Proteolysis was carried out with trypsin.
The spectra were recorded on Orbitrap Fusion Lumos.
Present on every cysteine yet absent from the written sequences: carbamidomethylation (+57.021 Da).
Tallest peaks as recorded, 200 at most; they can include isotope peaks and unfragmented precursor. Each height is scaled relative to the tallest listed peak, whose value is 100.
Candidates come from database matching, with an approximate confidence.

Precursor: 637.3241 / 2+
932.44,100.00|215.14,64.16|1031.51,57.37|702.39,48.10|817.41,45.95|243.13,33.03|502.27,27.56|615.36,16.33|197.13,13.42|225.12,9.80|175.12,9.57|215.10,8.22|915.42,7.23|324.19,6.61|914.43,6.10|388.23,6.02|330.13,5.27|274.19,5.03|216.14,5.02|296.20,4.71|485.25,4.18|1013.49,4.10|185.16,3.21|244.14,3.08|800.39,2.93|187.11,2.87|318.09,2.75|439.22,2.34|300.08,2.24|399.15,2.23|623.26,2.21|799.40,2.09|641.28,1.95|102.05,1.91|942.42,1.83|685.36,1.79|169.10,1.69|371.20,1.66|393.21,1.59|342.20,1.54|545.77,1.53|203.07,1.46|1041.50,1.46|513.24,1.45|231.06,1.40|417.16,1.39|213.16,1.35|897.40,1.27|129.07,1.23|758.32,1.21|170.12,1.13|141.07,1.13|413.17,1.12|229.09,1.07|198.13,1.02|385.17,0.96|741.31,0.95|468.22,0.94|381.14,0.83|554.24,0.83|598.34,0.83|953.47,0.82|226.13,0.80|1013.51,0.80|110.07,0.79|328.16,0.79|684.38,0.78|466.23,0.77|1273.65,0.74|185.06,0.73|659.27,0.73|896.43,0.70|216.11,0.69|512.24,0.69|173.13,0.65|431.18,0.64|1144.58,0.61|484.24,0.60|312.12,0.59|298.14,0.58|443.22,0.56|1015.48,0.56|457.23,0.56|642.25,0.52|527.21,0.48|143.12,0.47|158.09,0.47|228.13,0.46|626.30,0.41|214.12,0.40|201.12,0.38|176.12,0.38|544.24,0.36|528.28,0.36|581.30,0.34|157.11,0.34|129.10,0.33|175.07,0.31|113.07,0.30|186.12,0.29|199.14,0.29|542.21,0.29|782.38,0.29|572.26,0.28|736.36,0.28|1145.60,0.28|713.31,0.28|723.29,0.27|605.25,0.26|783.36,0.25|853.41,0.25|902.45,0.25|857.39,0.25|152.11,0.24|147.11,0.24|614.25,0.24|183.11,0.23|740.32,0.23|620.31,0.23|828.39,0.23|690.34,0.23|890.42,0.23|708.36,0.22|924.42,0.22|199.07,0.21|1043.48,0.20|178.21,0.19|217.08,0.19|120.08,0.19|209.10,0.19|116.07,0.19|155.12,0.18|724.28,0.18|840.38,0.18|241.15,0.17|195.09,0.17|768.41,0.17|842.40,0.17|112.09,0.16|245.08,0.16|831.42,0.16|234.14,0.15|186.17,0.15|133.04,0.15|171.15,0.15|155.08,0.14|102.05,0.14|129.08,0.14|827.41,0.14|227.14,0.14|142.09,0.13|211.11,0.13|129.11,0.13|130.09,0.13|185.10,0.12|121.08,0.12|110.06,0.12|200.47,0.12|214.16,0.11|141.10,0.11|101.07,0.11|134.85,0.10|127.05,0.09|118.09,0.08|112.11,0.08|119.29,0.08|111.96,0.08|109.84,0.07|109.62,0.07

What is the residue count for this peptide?
It has 11 residues.

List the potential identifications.
1. ELVDDSINNVR: very strong, 99%

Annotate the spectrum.
175.12 y1, 274.19 y2, 388.23 y3, 502.27 y4, 615.36 y5, 702.39 y6, 817.41 y7, 932.44 y8, 1031.51 y9, 243.13 b2, 342.20 b3, 457.23 b4, 572.26 b5, 157.11 y1-H2O, 158.09 y1-NH3, 371.20 y3-NH3, 485.25 y4-NH3, 598.34 y5-NH3, 684.38 y6-H2O, 685.36 y6-NH3, 799.40 y7-H2O, 800.39 y7-NH3, 914.43 y8-H2O, 915.42 y8-NH3, 1013.49 y9-H2O, 225.12 b2-H2O, 324.19 b3-H2O, 439.22 b4-H2O, 554.24 b5-H2O, 641.28 b6-H2O, 102.05 a1, 215.14 a2, 173.13 internal SI-CO, 175.07 internal DS-CO, 183.11 internal SI-H2O, 185.06 internal DS-H2O, 185.16 internal LV-CO, 186.12 internal NV-CO, 187.11 internal VD-CO, 201.12 internal SI, 203.07 internal DS, 213.16 internal LV, 214.12 internal NV, 215.10 internal VD, 228.13 internal IN, 229.09 internal NN, 231.06 internal DD, 300.08 internal DDS-H2O, 318.09 internal DDS, 328.16 internal NNV, 330.13 internal VDD, 417.16 internal VDDS, 431.18 internal DDSI, 112.09 immonium R-NH3, 129.11 immonium R, 176.12 y1 M+1, 186.17 internal LV-CO M+1, 214.16 internal LV M+1, 216.11 internal VD M+1, 216.14 a2 M+1, 226.13 b2-H2O M+1, 244.14 b2 M+1

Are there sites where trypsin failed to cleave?
None.